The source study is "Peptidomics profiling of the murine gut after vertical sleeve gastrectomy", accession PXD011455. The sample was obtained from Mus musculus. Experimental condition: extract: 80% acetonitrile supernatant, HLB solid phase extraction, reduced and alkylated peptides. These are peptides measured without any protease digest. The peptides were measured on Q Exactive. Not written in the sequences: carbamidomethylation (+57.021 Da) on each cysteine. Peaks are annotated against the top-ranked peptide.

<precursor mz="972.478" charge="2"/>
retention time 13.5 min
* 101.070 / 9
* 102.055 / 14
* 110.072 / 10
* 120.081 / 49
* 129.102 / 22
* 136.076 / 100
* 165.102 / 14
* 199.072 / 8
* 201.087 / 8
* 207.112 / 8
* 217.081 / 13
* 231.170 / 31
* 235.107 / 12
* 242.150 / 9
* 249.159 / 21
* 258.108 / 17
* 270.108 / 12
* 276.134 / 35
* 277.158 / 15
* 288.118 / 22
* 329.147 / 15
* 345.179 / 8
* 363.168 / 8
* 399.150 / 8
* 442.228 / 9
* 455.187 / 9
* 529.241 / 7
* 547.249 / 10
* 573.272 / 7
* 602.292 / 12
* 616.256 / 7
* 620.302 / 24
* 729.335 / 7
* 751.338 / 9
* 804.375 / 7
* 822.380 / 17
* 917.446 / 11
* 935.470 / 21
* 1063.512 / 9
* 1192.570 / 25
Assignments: Q immonium at 101.070; E immonium at 102.055; F immonium at 120.081; Y immonium at 136.076; internal SE-H2O at 199.072; internal EA at 201.087; internal AY-CO at 207.112; internal SE at 217.081; y2 at 231.170; internal AY at 235.107; internal LQ at 242.150; internal QE at 258.108; internal EAS-H2O at 270.108; b2 at 276.134; internal EAS at 288.118; internal QEA at 329.147; internal SSAV at 345.179; b3 at 363.168; internal ALQE at 442.228; b6-H2O at 602.292; b6 at 620.302; b7 at 751.338; b8-H2O at 804.375; b8 at 822.380; b9-H2O at 917.446; b9 at 935.470; b10 at 1063.512; b11 at 1192.570
Likeliest peptide: FQSSAVMALQEASEAYLV
Assignment confidence: 0.99
Modified residues: none | Calculated mass: 1942.9346 Da | Intensity explained: 79% | Cleavages seen: 9 of 17 | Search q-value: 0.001 | Neutral mass: 1942.941 Da